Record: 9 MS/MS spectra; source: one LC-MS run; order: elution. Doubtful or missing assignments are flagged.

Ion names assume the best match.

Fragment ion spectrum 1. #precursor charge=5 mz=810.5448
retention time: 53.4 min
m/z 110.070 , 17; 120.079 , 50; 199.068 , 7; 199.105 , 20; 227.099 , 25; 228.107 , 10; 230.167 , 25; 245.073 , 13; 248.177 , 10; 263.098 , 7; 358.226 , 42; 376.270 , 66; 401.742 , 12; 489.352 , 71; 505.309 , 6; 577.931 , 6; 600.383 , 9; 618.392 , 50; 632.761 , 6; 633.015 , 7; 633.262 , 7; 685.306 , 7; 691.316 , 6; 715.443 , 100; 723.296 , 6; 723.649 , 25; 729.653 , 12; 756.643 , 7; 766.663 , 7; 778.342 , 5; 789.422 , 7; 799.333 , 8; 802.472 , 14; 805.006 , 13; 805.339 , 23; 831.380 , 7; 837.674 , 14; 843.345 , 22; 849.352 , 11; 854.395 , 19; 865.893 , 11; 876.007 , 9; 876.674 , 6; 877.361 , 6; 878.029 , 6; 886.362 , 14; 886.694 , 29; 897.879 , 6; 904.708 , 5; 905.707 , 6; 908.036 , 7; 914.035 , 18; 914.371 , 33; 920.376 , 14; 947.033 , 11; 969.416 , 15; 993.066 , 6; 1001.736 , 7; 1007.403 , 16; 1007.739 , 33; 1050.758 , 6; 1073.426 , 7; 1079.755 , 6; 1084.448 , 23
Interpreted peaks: no assignments
Peptide call: unassigned

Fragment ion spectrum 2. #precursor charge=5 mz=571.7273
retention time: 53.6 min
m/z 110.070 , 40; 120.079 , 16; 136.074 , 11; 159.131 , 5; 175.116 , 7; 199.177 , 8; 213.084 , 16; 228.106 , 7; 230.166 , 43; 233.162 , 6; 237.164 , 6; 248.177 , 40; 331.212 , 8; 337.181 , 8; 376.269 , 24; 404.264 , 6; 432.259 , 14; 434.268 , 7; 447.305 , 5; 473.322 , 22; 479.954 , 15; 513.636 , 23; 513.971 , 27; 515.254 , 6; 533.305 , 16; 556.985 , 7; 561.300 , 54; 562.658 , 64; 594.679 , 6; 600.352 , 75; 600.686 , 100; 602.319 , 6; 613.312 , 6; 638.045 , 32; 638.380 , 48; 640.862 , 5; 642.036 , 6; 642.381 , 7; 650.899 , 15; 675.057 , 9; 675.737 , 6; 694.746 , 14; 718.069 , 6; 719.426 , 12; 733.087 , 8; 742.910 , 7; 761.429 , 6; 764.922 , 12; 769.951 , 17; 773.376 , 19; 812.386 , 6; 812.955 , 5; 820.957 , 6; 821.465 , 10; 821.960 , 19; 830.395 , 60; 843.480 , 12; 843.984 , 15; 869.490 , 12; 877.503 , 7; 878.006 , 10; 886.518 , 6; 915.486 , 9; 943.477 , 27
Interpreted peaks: [(376.269, "y(1) +K[TMT6plex]"), (886.518, "y(5)"), (650.899, "y(7) 2+ +GK[TMT6plex]"), (434.268, "y(7) 3+"), (719.426, "y(8) 2+ +H"), (479.954, "y(8) 3+"), (769.951, "y(9) 2+ +T"), (513.636, "y(9) 3+"), (843.480, "y(10) 2+ +F"), (562.658, "y(10) 3+"), (600.352, "y(11) 3+ +L"), (638.045, "y(12) 3+ +I"), (675.737, "y(13) 3+ +L"), (694.746, "y(14) 3+ +G"), (733.087, "y(15) 3+ +N[Deamidated]"), (331.212, "b(1) +[TMT6plex]-T"), (432.259, "b(2) +T"), (561.300, "b(3) +E"), (773.376, "b(5) +PN[Deamidated]"), (830.395, "b(6) +G"), (943.477, "b(7) +L"), (869.490, "y(5)-NH3"), (642.381, "y(7)-NH3 2+"), (812.386, "b(6)-H2O"), (404.264, "a(2)"), (533.305, "a(3)"), (915.486, "a(7)"), (213.084, "int(PN[Deamidated])"), (110.070, "H immonium"), (120.079, "F immonium"), (230.166, "tag ion"), (513.971, "y(9) 3+ 13C"), (600.686, "y(11) 3+ 13C"), (638.380, "y(12) 3+ 13C"), (843.984, "y(10) 2+ 13C")]
Peptide call: [TMT6plex]-TTEPN[Deamidated]GLILFTHGK[TMT6plex]PQERK[TMT6plex]
Match probability: 98%
Error: -11.2 ppm
Backbone bonds with an ion: 14 of 18
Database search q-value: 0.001
Order not shown by the fragments: G13-K14, P15-R18

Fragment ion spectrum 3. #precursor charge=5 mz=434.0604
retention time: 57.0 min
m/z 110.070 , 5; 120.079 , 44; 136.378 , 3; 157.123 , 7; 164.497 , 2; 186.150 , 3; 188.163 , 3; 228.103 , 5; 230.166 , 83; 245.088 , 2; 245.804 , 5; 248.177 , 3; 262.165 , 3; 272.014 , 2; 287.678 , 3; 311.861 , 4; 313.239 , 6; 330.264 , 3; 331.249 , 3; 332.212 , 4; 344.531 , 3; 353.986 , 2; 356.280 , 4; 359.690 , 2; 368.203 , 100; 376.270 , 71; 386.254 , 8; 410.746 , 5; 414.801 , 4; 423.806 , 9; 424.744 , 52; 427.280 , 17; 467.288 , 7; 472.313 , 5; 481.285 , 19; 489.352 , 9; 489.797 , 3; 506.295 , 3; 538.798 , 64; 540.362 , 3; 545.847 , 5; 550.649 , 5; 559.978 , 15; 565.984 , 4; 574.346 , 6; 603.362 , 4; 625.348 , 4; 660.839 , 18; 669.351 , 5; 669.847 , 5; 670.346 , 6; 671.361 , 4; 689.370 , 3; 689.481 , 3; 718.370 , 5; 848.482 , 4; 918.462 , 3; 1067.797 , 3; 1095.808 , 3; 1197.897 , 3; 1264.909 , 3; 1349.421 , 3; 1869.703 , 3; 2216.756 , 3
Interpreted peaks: [(376.270, "y(1) +K[TMT6plex]"), (489.352, "y(2) +L"), (423.806, "y(3) 2+ +K[TMT6plex]"), (472.313, "y(4) 2+ +D[Dehydrated]"), (545.847, "y(5) 2+ +F"), (603.362, "y(6) 2+ +D"), (262.165, "b(2) 2+ +[TMT6plex]-HR"), (368.203, "b(4) 2+ +PD"), (245.804, "b(4) 3+"), (848.482, "b(5) +L"), (424.744, "b(5) 2+"), (481.285, "b(6) 2+ +I"), (538.798, "b(7) 2+ +D"), (660.839, "b(9) 2+ +FD[Dehydrated]"), (559.978, "b(10) 3+ +K[TMT6plex]"), (506.295, "b(2)-NH3"), (718.370, "b(4)-NH3"), (359.690, "b(4)-NH3 2+"), (245.088, "int(FD[Dehydrated])"), (110.070, "H immonium"), (120.079, "F immonium"), (230.166, "tag ion")]
Peptide call: [TMT6plex]-HRPDLIDFD[Dehydrated]K[TMT6plex]LK[TMT6plex]
Match probability: 90%
Error: -12.6 ppm
Backbone bonds with an ion: 9 of 11
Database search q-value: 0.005
Order not shown by the fragments: H1-R2, P3-D4

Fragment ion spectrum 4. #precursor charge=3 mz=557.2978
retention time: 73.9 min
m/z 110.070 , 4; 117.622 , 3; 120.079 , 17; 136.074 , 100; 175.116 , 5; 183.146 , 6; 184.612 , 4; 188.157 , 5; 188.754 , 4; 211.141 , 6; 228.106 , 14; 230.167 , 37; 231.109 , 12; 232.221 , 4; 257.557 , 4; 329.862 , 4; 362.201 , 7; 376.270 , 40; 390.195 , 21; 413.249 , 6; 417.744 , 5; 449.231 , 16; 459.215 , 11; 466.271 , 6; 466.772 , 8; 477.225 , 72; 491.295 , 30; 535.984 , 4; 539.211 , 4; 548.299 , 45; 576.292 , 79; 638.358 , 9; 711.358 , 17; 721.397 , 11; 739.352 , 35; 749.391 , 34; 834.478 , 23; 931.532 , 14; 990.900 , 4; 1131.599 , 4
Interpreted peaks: [(376.270, "y(1) +K[TMT6plex]"), (491.295, "y(2) +D"), (638.358, "y(3) +F"), (721.397, "y(4) +T[Dehydrated]"), (834.478, "y(5) +L"), (417.744, "y(5) 2+"), (931.532, "y(6) +P"), (466.271, "y(6) 2+"), (390.195, "b(1) +[TMT6plex]-C[Carbamidomethyl]"), (477.225, "b(2) +S"), (576.292, "b(3) +V"), (739.352, "b(4) +Y"), (459.215, "b(2)-H2O"), (362.201, "a(1)"), (449.231, "a(2)"), (548.299, "a(3)"), (711.358, "a(4)"), (183.146, "int(PL-CO)"), (211.141, "int(PL)"), (231.109, "int(T[Dehydrated]F)"), (120.079, "F immonium"), (136.074, "Y immonium"), (230.167, "tag ion")]
Peptide call: [TMT6plex]-C[Carbamidomethyl]SVYPLT[Dehydrated]FDK[TMT6plex]
Match probability: 90%
Error: -14.1 ppm
Backbone bonds with an ion: 9 of 9
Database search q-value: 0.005
Order not shown by the fragments: none

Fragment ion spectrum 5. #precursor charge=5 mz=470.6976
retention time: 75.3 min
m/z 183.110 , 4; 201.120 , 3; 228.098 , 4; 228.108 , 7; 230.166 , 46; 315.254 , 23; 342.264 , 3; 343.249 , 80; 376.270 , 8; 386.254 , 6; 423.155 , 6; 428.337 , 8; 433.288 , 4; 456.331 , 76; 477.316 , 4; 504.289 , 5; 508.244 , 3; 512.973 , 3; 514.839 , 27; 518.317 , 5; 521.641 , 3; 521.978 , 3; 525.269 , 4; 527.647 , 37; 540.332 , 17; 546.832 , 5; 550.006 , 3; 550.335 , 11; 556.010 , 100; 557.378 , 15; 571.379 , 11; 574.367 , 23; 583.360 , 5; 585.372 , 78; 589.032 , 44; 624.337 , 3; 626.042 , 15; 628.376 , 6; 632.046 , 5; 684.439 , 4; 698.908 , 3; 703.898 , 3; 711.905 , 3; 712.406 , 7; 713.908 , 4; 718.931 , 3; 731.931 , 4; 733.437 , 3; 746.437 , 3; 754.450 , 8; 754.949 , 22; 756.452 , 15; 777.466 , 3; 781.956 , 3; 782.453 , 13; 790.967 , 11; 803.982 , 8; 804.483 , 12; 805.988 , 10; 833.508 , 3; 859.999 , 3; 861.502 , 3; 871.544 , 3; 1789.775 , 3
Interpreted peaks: [(376.270, "y(1) +K[TMT6plex]"), (477.316, "y(2) +T"), (574.367, "y(3) +P"), (514.839, "y(5) 2+ +PK[TMT6plex]"), (571.379, "y(6) 2+ +L"), (433.288, "y(7) 3+ +R"), (518.317, "y(10) 3+ +S[Dehydrated]GE"), (833.508, "y(11) 2+ +L"), (556.010, "y(11) 3+"), (589.032, "y(12) 3+ +V"), (632.046, "y(13) 3+ +E"), (343.249, "b(1) +[TMT6plex]-L"), (456.331, "b(2) +L"), (585.372, "b(3) +E"), (684.439, "b(4) +V"), (315.254, "a(1)"), (428.337, "a(2)"), (557.378, "a(3)"), (183.110, "int(LS[Dehydrated])"), (230.166, "tag ion")]
Peptide call: [TMT6plex]-LLEVLS[Dehydrated]GERLPK[TMT6plex]PTK[TMT6plex]
Match probability: 70%
Competing matches: [TMT6plex]-LLEVLSGE[Dehydrated]RLPK[TMT6plex]PTK[TMT6plex] 15%
The doubt is over which residue is modified.

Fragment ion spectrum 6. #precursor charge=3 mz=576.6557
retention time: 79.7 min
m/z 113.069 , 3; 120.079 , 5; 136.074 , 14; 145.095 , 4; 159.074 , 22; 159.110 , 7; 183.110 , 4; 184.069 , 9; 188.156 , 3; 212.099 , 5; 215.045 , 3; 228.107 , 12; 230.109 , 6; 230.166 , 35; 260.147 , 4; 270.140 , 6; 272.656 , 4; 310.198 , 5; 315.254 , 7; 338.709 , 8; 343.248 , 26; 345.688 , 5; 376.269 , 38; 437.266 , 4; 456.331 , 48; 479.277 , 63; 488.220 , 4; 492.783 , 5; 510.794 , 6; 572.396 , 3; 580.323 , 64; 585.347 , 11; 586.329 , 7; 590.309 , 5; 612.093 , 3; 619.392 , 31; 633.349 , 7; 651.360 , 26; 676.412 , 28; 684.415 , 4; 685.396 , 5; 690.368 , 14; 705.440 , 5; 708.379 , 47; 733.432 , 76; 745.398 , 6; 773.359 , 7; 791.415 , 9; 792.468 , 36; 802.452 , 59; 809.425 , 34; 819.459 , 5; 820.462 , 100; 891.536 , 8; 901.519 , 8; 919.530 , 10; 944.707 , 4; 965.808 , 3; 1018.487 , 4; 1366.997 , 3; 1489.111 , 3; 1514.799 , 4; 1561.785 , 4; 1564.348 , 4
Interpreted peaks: [(376.269, "y(1) +K[TMT6plex]"), (479.277, "y(2) +C"), (580.323, "y(3) +T"), (651.360, "y(4) +A"), (708.379, "y(5) +G"), (809.425, "y(6) +T"), (343.248, "b(1) +[TMT6plex]-I"), (456.331, "b(2) +I"), (619.392, "b(3) +Y"), (676.412, "b(4) +G"), (733.432, "b(5) +G"), (820.462, "b(6) +S"), (919.530, "b(7) +V"), (633.349, "y(4)-H2O"), (690.368, "y(5)-H2O"), (345.688, "y(5)-H2O 2+"), (791.415, "y(6)-H2O"), (802.452, "b(6)-H2O"), (901.519, "b(7)-H2O"), (315.254, "a(1)"), (705.440, "a(5)"), (792.468, "a(6)"), (891.536, "a(7)"), (159.074, "int(TG)"), (212.099, "int(TGA-H2O)"), (230.109, "int(TGA)"), (136.074, "Y immonium"), (230.166, "tag ion")]
Peptide call: [TMT6plex]-IIYGGSVTGATCK[TMT6plex]
Match probability: 99%
Error: -13.9 ppm
Backbone bonds with an ion: 12 of 12
Order not shown by the fragments: none

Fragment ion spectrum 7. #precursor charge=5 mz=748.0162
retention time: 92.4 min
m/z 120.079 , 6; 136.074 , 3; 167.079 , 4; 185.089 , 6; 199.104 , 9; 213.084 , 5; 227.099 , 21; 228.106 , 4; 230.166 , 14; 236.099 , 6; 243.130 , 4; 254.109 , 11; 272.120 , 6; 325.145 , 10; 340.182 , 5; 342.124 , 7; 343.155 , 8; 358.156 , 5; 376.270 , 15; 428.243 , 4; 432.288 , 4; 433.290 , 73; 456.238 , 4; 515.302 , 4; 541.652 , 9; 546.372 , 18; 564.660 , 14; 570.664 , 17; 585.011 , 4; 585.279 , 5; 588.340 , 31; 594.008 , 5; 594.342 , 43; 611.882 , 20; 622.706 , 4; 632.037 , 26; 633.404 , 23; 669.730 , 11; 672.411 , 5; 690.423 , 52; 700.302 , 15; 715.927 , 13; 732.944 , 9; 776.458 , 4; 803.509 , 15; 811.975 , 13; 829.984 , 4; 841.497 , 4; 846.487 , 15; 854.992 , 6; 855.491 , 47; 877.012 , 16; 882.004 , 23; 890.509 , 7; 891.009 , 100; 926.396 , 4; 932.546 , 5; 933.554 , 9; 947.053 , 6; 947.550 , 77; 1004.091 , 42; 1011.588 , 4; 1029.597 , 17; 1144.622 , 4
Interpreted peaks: [(376.270, "y(1) +K[TMT6plex]"), (433.290, "y(2) +G"), (546.372, "y(3) +L"), (633.404, "y(4) +S"), (690.423, "y(5) +G"), (803.509, "y(6) +L"), (932.546, "y(7) +E"), (1029.597, "y(8) +P"), (515.302, "y(8) 2+"), (1144.622, "y(9) +D"), (611.882, "b(4) 2+"), (732.944, "b(6) 2+ +LE"), (776.458, "b(7) 2+ +S"), (811.975, "b(8) 2+ +A"), (541.652, "b(8) 3+"), (855.491, "b(9) 2+ +S"), (570.664, "b(9) 3+"), (891.009, "b(10) 2+ +A"), (594.342, "b(10) 3+"), (947.550, "b(11) 2+ +I"), (632.037, "b(11) 3+"), (1004.091, "b(12) 2+ +L"), (669.730, "b(12) 3+"), (672.411, "y(5)-H2O"), (1011.588, "y(8)-H2O"), (846.487, "b(9)-H2O 2+"), (882.004, "b(10)-H2O 2+"), (167.079, "int(PS-H2O)"), (185.089, "int(PS)"), (199.104, "int(PE-CO)"), (213.084, "int(DP)"), (227.099, "int(PE)"), (243.130, "int(LE)"), (254.109, "int(PSS-H2O)"), (272.120, "int(PSS)"), (340.182, "int(PEL)"), (342.124, "int(EDP)"), (343.155, "int(PSSA)"), (358.156, "int(DLE)"), (456.238, "int(PSSAL)"), (585.279, "int(PSSALE)"), (136.074, "Y immonium"), (230.166, "tag ion"), (933.554, "y(7) 13C")]
Peptide call: [TMT6plex]-K[TMT6plex]K[TMT6plex]YDLESASAILPSSALEDPELGSLGK[TMT6plex] with an M+1 precursor
Match probability: 90%
Backbone bonds with an ion: 17 of 26
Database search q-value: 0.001
Order not shown by the fragments: K1-D4, L5-E6, P13-E18

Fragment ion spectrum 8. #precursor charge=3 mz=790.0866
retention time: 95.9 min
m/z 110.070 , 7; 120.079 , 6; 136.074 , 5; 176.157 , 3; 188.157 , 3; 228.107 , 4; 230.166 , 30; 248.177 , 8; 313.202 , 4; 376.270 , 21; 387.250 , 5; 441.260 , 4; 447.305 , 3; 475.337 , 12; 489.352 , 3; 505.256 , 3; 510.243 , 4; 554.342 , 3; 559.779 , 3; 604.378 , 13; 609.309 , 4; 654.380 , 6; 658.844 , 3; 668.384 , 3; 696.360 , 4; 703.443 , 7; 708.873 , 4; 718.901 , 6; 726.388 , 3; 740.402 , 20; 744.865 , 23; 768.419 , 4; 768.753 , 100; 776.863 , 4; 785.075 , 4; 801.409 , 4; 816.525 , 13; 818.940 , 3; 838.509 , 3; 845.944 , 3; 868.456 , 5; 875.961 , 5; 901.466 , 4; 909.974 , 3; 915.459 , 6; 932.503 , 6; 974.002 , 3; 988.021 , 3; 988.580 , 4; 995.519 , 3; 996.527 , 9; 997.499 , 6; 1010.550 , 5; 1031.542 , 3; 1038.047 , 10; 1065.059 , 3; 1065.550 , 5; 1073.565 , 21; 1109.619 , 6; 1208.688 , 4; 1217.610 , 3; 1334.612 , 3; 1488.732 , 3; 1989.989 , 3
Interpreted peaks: [(376.270, "y(1) +K[TMT6plex]"), (475.337, "y(2) +V"), (604.378, "y(3) +E"), (703.443, "y(4) +V"), (816.525, "y(5) +L"), (1010.550, "y(7) +GD[Cation:Na]"), (1109.619, "y(8) +V"), (1208.688, "y(9) +V"), (654.380, "y(10) 2+ +V"), (718.901, "y(11) 2+ +E"), (818.940, "y(13) 2+ +AE"), (875.961, "y(14) 2+ +N"), (932.503, "y(15) 2+ +I"), (996.527, "y(16) 2+ +Q"), (505.256, "b(2) +[TMT6plex]-M[Oxidation]Q"), (988.021, "y(16)-NH3 2+"), (441.260, "b(2)-CH4SO"), (554.342, "b(3)-CH4SO"), (668.384, "b(4)-CH4SO"), (868.456, "b(6)-CH4SO"), (997.499, "b(7)-CH4SO"), (1488.732, "b(12)-CH4SO"), (768.753, "p-CH4SO 3+"), (230.166, "tag ion")]
Peptide call: [TMT6plex]-M[Oxidation]QINAEEVVVGDLVEVK[TMT6plex] and a sodium ion in place of a proton (+21.982 Da), position not fixed by the fragments
Match probability: 90%

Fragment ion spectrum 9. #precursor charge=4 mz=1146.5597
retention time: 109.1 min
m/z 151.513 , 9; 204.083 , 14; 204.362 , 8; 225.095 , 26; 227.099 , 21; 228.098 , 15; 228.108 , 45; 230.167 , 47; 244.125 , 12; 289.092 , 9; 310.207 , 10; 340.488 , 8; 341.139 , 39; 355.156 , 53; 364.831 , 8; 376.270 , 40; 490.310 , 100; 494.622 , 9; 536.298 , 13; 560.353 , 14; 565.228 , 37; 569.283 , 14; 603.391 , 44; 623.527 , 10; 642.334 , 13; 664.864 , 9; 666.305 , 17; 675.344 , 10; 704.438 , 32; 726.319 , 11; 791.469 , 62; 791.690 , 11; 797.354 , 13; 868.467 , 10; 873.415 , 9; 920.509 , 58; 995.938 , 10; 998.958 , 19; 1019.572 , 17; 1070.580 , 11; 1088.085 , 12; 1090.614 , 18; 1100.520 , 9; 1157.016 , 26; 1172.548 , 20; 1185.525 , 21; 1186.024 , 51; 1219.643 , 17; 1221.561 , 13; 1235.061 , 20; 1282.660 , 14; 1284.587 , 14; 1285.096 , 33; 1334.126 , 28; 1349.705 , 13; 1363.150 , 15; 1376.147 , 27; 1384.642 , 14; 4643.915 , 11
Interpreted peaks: [(376.270, "y(1) +K[TMT6plex]"), (490.310, "y(2) +N"), (603.391, "y(3) +I"), (704.438, "y(4) +T"), (791.469, "y(5) +S"), (920.509, "y(6) +E"), (1019.572, "y(7) +V"), (1090.614, "y(8) +A"), (1219.643, "y(9) +E"), (225.095, "b(2) +SH"), (565.228, "b(5) +PQD"), (998.958, "b(15) 2+"), (666.305, "b(15) 3+"), (1157.016, "b(18) 2+ +C[Carbamidomethyl]GV"), (1185.525, "b(19) 2+ +G"), (1235.061, "b(20) 2+ +V"), (1284.587, "b(21) 2+ +V"), (1334.126, "b(22) 2+ +V"), (1384.642, "b(23) 2+ +T"), (1376.147, "b(23)-NH3 2+"), (227.099, "int(PE)"), (341.139, "int(PQD)"), (355.156, "int(PEQ)"), (726.319, "int(PEQIEE)"), (230.167, "tag ion"), (1186.024, "b(19) 2+ 13C"), (1285.096, "b(21) 2+ 13C")]
Peptide call: SHPQDPIDTK[TMT6plex]DFEQEC[Carbamidomethyl]GVGVVVTPEQIEEAVESTINK[TMT6plex]
Match probability: 90%
Error: -15.1 ppm
Backbone bonds with an ion: 18 of 36
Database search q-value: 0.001
Order not shown by the fragments: S1-H2, P3-D5, P6-E15, C16-V18, P24-E28

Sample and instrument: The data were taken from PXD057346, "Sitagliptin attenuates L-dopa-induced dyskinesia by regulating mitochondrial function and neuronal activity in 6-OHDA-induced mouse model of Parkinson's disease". Origin (species): Mus musculus. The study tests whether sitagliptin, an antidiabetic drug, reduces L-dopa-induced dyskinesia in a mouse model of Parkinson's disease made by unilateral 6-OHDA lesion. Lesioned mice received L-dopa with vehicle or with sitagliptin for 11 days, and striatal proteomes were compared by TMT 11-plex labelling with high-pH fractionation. Sample conditions: run type: fraction series; material: striatum; mixed conditions: vehicle + L-dopa and sitagliptin + L-dopa; fraction: fraction 11. The digesting enzyme was trypsin. The mass spectrometer used was Orbitrap Exploris 240, with HCD as the fragmentation method.